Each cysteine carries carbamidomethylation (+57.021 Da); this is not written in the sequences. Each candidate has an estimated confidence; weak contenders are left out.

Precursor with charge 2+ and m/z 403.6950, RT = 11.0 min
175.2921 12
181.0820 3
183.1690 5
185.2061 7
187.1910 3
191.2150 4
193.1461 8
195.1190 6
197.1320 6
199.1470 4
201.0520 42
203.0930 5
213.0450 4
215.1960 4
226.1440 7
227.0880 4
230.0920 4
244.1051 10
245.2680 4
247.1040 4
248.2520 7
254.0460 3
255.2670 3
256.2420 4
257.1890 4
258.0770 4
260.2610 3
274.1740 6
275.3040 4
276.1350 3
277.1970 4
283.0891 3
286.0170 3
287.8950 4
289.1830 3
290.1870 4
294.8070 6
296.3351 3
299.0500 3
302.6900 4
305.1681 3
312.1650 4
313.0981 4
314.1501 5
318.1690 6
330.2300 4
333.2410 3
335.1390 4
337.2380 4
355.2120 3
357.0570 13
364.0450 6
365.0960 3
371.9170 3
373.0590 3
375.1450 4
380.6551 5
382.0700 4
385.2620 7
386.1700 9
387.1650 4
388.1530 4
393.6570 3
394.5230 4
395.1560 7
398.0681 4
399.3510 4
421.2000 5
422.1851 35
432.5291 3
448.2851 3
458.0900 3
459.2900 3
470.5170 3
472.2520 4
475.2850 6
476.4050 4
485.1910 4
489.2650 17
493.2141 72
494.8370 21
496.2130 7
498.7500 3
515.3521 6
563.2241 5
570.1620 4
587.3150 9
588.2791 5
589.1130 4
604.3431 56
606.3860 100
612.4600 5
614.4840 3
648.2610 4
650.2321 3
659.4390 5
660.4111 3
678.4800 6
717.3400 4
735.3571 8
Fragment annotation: {"y4++": 247.1040, "y2": 335.1390, "y3": 422.1851, "b5": 472.2520, "y4": 493.2141, "y5-H2O": 588.2791, "y6-H2O": 717.3400, "y6": 735.3571}
Proposed sequence: AELASCR
Probability: 0.95
Modified residues: only the fixed ones; Formula: C31H55N11O12S; Monoisotopic mass: 805.3752 Da; Share of listed intensity explained: 18%; Bond coverage: 4 of 6; Protein: VPS35 endosomal protein-sorting factor-like (Vps35l, Q8BWQ6); Protein positions: 15-21; Organism: Mus musculus; Neutral mass: 805.375 Da; Residues whose order the peaks leave open: E2-L3, C6-R7

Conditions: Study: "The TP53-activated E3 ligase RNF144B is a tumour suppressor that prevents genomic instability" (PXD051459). In terms of species, the sample is from Mus musculus. The protein sample was treated with trypsin for digestion. Acquisition: HCD on Orbitrap Eclipse.